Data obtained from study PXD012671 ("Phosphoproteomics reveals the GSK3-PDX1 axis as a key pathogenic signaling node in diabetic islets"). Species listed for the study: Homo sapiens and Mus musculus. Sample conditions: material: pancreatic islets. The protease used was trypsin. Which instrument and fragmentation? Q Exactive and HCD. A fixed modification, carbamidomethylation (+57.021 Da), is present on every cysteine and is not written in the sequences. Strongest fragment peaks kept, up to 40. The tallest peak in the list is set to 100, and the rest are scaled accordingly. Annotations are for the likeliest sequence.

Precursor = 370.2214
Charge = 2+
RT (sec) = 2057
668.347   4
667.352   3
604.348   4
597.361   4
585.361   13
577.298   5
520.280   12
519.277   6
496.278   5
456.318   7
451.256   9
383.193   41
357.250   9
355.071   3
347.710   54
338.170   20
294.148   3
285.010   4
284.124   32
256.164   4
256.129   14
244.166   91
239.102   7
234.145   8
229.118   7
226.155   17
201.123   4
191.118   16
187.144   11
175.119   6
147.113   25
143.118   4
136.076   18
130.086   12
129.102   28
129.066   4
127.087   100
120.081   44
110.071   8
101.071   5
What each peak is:
147.113	y1
244.166	y2
357.250	y3
383.193	b4
496.278	b5
129.102	y1-H2O
130.086	y1-NH3
226.155	y2-H2O
Possible sequences:
  DGLPLPK (prob. 0.35)